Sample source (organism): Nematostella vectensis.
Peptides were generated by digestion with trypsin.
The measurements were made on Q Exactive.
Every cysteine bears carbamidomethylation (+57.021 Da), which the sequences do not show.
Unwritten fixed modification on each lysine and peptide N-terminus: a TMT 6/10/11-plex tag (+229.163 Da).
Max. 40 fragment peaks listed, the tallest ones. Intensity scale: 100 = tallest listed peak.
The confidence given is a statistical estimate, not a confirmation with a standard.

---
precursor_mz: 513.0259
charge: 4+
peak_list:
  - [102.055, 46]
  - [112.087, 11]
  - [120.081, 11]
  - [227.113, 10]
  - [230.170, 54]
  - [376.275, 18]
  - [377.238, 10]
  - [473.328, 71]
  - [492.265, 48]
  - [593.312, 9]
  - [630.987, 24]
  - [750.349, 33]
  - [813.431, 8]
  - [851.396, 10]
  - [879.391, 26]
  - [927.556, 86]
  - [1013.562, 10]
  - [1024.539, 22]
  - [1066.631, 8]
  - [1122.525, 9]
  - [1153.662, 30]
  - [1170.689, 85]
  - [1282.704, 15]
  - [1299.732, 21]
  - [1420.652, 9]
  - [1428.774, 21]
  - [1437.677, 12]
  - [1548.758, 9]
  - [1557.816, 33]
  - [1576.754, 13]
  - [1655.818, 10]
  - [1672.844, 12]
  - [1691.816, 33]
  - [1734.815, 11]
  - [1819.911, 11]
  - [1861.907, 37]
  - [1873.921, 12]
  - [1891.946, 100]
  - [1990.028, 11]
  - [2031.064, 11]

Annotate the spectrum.
102.055 immonium E | 112.087 immonium R-NH3 | 120.081 immonium F | 230.170 whole tag | 376.275 y1 | 377.238 b1 | 473.328 y2 | 492.265 b2 | 593.312 a3 | 750.349 b4 | 851.396 a5 | 879.391 b5 | 927.556 y6 | 1066.631 y7-NH3 | 1122.525 b7 | 1153.662 y8-NH3 | 1170.689 y8 | 1282.704 y9-NH3 | 1299.732 y9 | 1420.652 b10 | 1428.774 y10 | 1548.758 a11 | 1557.816 y11 | 1576.754 b11 | 1672.844 y12

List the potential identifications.
FDEEESRPSNRPK
Assignment confidence: 0.99
Alternative assignments: none found

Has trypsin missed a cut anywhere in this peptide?
No site was missed.

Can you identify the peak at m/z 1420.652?
The peak at m/z 1420.652 belongs to b10, i.e. the first 10 residues (FDEEESRPSN), charge 1+.

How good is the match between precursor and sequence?
We calculate m/z 513.0246, so the error is +2.5 ppm.